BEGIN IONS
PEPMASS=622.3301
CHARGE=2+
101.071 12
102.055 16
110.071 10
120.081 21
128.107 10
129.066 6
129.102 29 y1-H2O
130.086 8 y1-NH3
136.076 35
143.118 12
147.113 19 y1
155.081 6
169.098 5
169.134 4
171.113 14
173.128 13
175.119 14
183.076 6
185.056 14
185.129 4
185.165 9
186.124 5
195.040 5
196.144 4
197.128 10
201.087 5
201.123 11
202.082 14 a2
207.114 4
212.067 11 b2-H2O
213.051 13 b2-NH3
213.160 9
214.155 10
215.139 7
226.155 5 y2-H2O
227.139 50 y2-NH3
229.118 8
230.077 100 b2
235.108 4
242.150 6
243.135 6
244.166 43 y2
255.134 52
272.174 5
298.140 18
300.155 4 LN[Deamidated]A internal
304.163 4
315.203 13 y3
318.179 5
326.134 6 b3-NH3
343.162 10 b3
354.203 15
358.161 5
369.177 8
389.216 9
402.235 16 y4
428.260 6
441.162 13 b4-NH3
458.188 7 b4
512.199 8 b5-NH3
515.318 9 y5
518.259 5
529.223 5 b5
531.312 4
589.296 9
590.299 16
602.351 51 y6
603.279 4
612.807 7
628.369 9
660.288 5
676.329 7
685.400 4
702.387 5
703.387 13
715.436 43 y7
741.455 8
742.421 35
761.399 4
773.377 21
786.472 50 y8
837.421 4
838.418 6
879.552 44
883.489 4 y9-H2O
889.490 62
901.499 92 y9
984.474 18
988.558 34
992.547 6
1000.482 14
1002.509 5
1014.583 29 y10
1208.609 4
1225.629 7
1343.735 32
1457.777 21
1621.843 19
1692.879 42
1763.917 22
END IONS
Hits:
- DNLN[Deamidated]ALSLSAPK [0.99]
PTMs: deamidation on N4
Formula: C53H90N14O20
Monoisotopic mass: 1242.6456 Da
Precursor error: +0.1 ppm
Matched intensity: 41%
Bond coverage: 10 of 11
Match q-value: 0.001

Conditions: Taxonomy: Nicotiana benthamiana. Sample details: material: leaf nuclear fractions and isolated Cajal bodies; extract: fluorescence-activated sorted nuclei and particles, crosslink reversed; method: label-free, Orbitrap Exploris 480, top20 HCD; pooled peak list. Digestion of the proteins employed trypsin. Processing: isotope clusters collapsed and converted to charge 1; other peaks left as measured.